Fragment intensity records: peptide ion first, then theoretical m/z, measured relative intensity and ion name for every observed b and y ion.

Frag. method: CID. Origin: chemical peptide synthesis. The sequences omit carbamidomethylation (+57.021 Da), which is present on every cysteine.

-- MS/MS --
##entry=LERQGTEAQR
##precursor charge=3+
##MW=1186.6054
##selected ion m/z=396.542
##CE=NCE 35
m/z	Relative intensity	annotation
885.4424	1	b8
814.4053	2	b7
685.3628	5	b6
661.3264	2	y6
604.3049	7	y5
584.3151	5	b5
537.7679	43	y9++
527.2936	12	b4
507.2542	10	b9++
503.2572	52	y4
473.2467	100	y8++
443.2249	20	b8++
407.7063	35	b7++
399.2350	2	b3
374.2146	74	y3
343.1850	20	b6++
331.1668	6	y6++
303.1775	22	y2
292.6612	9	b5++
264.1505	7	b4++
252.1323	4	y4++
243.1339	20	b2
200.1212	9	b3++
175.1190	11	y1
152.0924	1	y2++

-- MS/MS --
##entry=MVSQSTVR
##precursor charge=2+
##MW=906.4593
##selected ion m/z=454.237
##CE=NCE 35
m/z	Relative intensity	annotation
776.4261	7	y7
733.3549	1	b7
677.3577	100	y6
634.2865	1	b6
590.3256	5	y5
533.2388	2	b5
462.2671	9	y4
446.2068	14	b4
388.7167	1	y7++
375.2350	3	y3
339.1825	4	y6++
318.1482	3	b3
295.6665	1	y5++
274.1874	2	y2
231.1162	25	b2
175.1190	2	y1

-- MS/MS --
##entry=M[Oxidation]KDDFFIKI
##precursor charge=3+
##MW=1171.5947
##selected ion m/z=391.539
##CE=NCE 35
m/z	Relative intensity	annotation
913.4124	3	b7
897.4716	1	y7
800.3284	3	b6
782.4447	1	y6
667.4178	2	y5
653.2599	46	b5
521.2573	33	b8++
520.3494	100	y4
513.2869	3	y8++
506.1915	15	b4
457.2098	3	b7++
400.6678	27	b6++
391.7260	1	y6++
373.2809	97	y3
334.2125	6	y5++
327.1336	52	b5++
276.1376	1	b2
260.6783	86	y4++
253.5994	4	b4++
196.0859	1	b3++
187.1441	2	y3++
132.1019	2	y1

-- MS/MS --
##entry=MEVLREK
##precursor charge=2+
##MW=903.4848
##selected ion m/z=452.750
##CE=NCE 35
m/z	Relative intensity	annotation
773.4516	23	y6
758.3865	15	b6
644.4090	100	y5
629.3439	6	b5
545.3406	42	y4
473.2428	1	b4
432.2565	15	y3
387.2294	13	y6++
379.6969	1	b6++
360.1588	16	b3
322.7081	15	y5++
315.1756	1	b5++
276.1554	1	y2
273.1739	1	y4++
261.0904	53	b2
147.1128	3	y1

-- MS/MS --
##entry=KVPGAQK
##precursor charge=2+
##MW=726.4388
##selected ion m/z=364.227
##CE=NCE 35
m/z	Relative intensity	annotation
599.3511	28	y6
581.3406	3	b6
500.2827	100	y5
453.2820	2	b5
403.2299	2	y4
325.2234	2	b3
300.1792	4	y6++
275.1714	1	y2
250.6450	7	y5++
228.1707	12	b2
227.1446	1	b5++

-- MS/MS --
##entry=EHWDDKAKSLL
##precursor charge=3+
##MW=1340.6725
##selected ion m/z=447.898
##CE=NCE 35
m/z	Relative intensity	annotation
889.4989	1	y8
811.3369	1	b6
774.4720	1	y7
683.2420	1	b5
659.4450	1	y6
605.7962	4	b10++
568.2150	10	b4
549.2542	1	b9++
538.2928	20	y9++
531.3501	8	y5
460.3130	1	y4
453.1881	1	b3
445.2531	1	y8++
441.6907	88	b7++
406.1721	1	b6++
387.7396	100	y7++
342.1246	1	b5++
332.2180	1	y3
330.2262	10	y6++
284.6111	1	b4++
267.1088	2	b2
266.1787	1	y5++
245.1860	2	y2
227.0977	1	b3++
132.1019	3	y1

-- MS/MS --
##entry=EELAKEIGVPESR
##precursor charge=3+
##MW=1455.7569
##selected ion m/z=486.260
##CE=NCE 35
m/z	Relative intensity	annotation
969.5251	6	b9
886.4629	1	y8
870.4567	2	b8
813.4352	1	b7
757.4203	1	y7
700.3512	1	b6
664.3644	1	y12++
644.3362	8	y6
641.8299	1	b12++
599.8431	12	y11++
598.3139	3	b11++
587.3148	2	y5
571.3086	1	b5
543.3011	6	y10++
533.7926	1	b10++
507.7826	3	y9++
488.2463	2	y4
443.7351	2	y8++
443.2137	2	b4
435.7320	2	b8++
407.2213	1	b7++
391.1936	10	y3
379.2138	1	y7++
372.1765	1	b3
322.6718	2	y6++
294.1610	3	y5++
286.1579	1	b5++
262.1510	42	y2
259.0925	2	b2
244.6268	100	y4++
196.1004	1	y3++
175.1190	4	y1

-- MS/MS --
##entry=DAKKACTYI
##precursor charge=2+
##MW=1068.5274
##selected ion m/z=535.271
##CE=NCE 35
m/z	Relative intensity	annotation
954.5077	1	y8
938.4400	3	b8
883.4706	4	y7
775.3767	10	b7
755.3756	16	y6
674.3290	9	b6
627.2807	1	y5
556.2436	3	y4
514.2984	7	b5
477.7575	100	y8++
469.7237	33	b8++
443.2613	5	b4
442.2390	21	y7++
396.2129	2	y3
388.1920	1	b7++
378.1915	1	y6++
337.6682	1	b6++
315.1663	2	b3
295.1652	10	y2
222.1343	1	b4++
187.0713	4	b2

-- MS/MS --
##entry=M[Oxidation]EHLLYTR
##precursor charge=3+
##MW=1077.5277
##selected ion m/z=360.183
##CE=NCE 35
m/z	Relative intensity	annotation
904.4233	1	b7
803.3756	1	b6
802.4570	1	y6
665.3981	1	y5
640.3123	4	b5
552.3140	9	y4
527.2283	12	b4
466.2534	7	y7++
439.2299	100	y3
414.1442	9	b3
402.1915	12	b6++
276.6606	20	y4++
276.1666	20	y2
207.5757	1	b3++

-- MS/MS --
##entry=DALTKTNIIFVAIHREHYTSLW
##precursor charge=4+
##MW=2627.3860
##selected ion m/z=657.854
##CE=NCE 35
m/z	Relative intensity	annotation
1412.7069	1	y11
1400.8148	1	b13
1228.5858	1	y9
1221.6682	1	y20++
1216.6936	1	b11
1156.1133	1	b20++
1117.6252	1	b10
1114.6024	1	y18++
1112.5973	2	b19++
1091.5269	1	y8
1050.5549	2	y17++
980.5418	1	b17++
970.5568	4	b9
943.0096	1	y15++
935.4258	1	y7
912.0123	1	b16++
886.4676	26	y14++
857.4727	24	b8
847.4910	1	b15++
838.4603	1	y21+++
829.9255	100	y13++
814.7812	62	y20+++
808.7726	2	b21+++
806.3832	1	y6
777.0865	34	y19+++
771.0779	29	b20+++
769.4405	1	b14++
756.3913	17	y12++
744.3887	9	b7
743.4040	5	y18+++
742.0673	7	b19+++
708.3847	3	b18+++
706.8571	9	y11++
700.9110	1	b13++
700.7057	1	y17+++
671.3386	5	y10++
669.3243	1	y5
667.0231	1	y16+++
644.3690	4	b12++
629.0089	4	y15+++
614.7965	2	y9++
608.8505	3	b11++
591.3141	10	y14+++
565.3298	3	b15+++
559.3162	4	b10++
553.6194	6	y13+++
546.2671	1	y8++
529.2980	1	b5
513.2961	1	b14+++
506.2609	1	y4
504.5966	1	y12+++
485.7820	3	b9++
468.2165	1	y7++
447.8948	1	y10+++
429.2400	5	b8++
410.2001	1	y9+++
405.2133	1	y3
401.2031	2	b4
372.6980	1	b7++
318.1812	3	y2
315.6765	1	b6++
300.1554	2	b3
265.1526	1	b5++
205.0972	14	y1
187.0713	1	b2

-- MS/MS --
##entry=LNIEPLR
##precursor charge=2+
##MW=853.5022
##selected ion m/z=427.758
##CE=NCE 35
m/z	Relative intensity	annotation
741.4254	10	y6
680.3978	2	b6
627.3824	100	y5
567.3137	1	b5
514.2984	55	y4
470.2609	16	b4
385.2558	65	y3
371.2163	5	y6++
341.2183	22	b3
314.1949	8	y5++
288.2030	1	y2
228.1343	63	b2
175.1190	2	y1

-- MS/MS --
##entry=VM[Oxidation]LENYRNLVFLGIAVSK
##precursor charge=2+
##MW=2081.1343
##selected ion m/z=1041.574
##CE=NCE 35
m/z	Relative intensity	annotation
1936.0361	10	b17
1849.0040	32	b16
1836.0378	5	y16
1749.9357	33	b15
1722.9537	3	y15
1678.8986	73	b14
1593.9111	12	y14
1565.8145	18	b13
1508.7930	75	b12
1479.8682	20	y13
1395.7090	51	b11
1316.8049	12	y12
1248.6405	100	b10
1160.7037	10	y11
1149.5721	40	b9
1046.6609	7	y10
992.0402	62	y17++
968.5217	77	b17++
933.5768	76	y9
925.0057	36	b16++
922.4451	20	b7
918.5225	39	y16++
875.4714	29	b15++
861.9805	35	y15++
839.9529	38	b14++
834.5084	68	y8
797.4592	62	y14++
783.4109	59	b13++
766.3440	22	b6
754.9001	24	b12++
740.4377	29	y13++
698.3581	31	b11++
687.4399	44	y7
624.8239	22	b10++
603.2807	5	b5
580.8555	11	y11++
575.2897	22	b9++
574.3559	56	y6
517.3344	3	y5
489.2378	12	b4
467.2920	4	y9++
404.2504	32	y4
360.1952	5	b3
333.2133	17	y3

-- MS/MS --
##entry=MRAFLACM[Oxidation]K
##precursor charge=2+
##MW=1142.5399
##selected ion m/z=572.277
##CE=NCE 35
m/z	Relative intensity	annotation
1012.5067	2	y8
997.4417	52	b8
856.4056	37	y7
850.4062	77	b7
785.3685	33	y6
690.3755	100	b6
638.3000	21	y5
619.3384	77	b5
525.2159	49	y4
506.7570	39	y8++
506.2544	39	b4
499.2245	18	b8++
454.1789	36	y3
425.7068	11	b7++
393.1879	2	y6++
359.1860	24	b3
310.1729	2	b5++
294.1482	30	y2
288.1489	27	b2
263.1116	1	y4++
253.6308	1	b4++